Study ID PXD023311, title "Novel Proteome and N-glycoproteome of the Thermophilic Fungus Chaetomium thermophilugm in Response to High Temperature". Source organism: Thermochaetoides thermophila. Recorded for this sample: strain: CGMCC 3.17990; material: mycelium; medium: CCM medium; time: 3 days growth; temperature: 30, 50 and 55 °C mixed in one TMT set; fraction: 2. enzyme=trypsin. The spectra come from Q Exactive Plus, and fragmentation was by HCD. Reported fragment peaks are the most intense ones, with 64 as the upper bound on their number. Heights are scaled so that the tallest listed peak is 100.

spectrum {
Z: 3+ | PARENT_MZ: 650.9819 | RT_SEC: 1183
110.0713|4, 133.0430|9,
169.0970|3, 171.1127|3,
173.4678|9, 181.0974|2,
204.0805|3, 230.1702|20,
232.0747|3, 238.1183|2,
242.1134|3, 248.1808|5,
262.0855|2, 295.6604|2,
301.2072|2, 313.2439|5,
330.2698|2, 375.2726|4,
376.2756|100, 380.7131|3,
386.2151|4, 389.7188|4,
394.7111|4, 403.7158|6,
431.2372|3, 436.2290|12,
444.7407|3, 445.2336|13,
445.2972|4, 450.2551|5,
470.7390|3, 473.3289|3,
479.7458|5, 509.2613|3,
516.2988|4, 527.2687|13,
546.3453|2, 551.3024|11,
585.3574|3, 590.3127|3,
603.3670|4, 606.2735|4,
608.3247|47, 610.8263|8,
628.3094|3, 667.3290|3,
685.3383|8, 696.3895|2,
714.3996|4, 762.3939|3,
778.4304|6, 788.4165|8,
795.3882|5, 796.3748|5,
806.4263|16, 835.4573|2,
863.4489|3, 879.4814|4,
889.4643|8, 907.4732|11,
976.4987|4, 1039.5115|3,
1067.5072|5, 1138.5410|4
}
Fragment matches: 376.28 y1 | 527.27 y2 | 685.34 y4 | 450.26 b2 | 551.30 b3 | 608.32 b4 | 806.43 b6 | 907.47 b7 | 1067.51 b8 | 1138.54 b9 | 509.26 y2-18 | 667.33 y4-18 | 795.39 y5-18 | 796.37 y5-17 | 590.31 b4-18 | 788.42 b6-18 | 889.46 b7-18 | 778.43 a6 | 879.48 a7 | 1039.51 a8 | 204.08 internal C(+57.02)A-28 | 232.07 internal C(+57.02)A | 262.09 internal TC(+57.02) | 133.04 Imm-C(cam) | 230.17 cleaved tag
Putative peptide: (+229.16)-GYTGPTTC(+57.02)AQGTC(+47.98)K(+229.16)
Est. probability: 90%
Chemical formula: C74[13C]8H133N19[15N]2O29S2
Share of listed intensity explained: 66%
Taxon: Chaetomium thermophilum
Neutral mass: 1949.924 Da
Residues the ladder does not order: G1-Y2, P5-T6, G11-T12